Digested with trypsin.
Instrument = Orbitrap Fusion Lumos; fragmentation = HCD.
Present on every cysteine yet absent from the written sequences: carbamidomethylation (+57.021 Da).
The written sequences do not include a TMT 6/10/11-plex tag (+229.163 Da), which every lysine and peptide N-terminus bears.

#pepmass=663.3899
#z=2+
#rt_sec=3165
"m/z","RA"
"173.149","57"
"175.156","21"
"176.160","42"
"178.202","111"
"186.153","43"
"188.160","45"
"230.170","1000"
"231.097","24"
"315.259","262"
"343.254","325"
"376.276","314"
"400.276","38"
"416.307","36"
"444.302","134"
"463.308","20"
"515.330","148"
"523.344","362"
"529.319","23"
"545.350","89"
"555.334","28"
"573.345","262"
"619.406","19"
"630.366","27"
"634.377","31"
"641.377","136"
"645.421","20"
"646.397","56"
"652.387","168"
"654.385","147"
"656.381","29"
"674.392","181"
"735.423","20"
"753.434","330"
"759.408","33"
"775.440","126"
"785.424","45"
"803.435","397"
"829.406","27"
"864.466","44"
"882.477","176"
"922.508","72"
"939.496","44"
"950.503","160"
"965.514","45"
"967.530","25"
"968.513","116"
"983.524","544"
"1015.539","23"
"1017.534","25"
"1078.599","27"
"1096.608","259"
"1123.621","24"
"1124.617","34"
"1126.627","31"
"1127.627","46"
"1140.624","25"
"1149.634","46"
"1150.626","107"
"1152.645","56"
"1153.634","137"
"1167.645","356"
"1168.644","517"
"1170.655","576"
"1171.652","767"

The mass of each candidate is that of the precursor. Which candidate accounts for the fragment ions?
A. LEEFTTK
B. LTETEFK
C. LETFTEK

The answer is LTETEFK, option B.

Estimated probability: 99%
Interpreted peaks: 376.276 -> y1 +K | 523.344 -> y2 +F | 652.387 -> y3 +E | 753.434 -> y4 +T | 882.477 -> y5 +E | 983.524 -> y6 +T | 343.254 -> b1 +L | 444.302 -> b2 +T | 573.345 -> b3 +E | 674.392 -> b4 +T | 803.435 -> b5 +E | 950.503 -> b6 +F | 634.377 -> y3-H2O | 735.423 -> y4-H2O | 864.466 -> y5-H2O | 965.514 -> y6-H2O | 555.334 -> b3-H2O | 656.381 -> b4-H2O | 785.424 -> b5-H2O | 315.259 -> a1 | 416.307 -> a2 | 545.350 -> a3 | 646.397 -> a4 | 775.440 -> a5 | 922.508 -> a6 | 654.385 -> precursor-H2O²⁺ | 231.097 -> int TE | 230.170 -> cleaved tag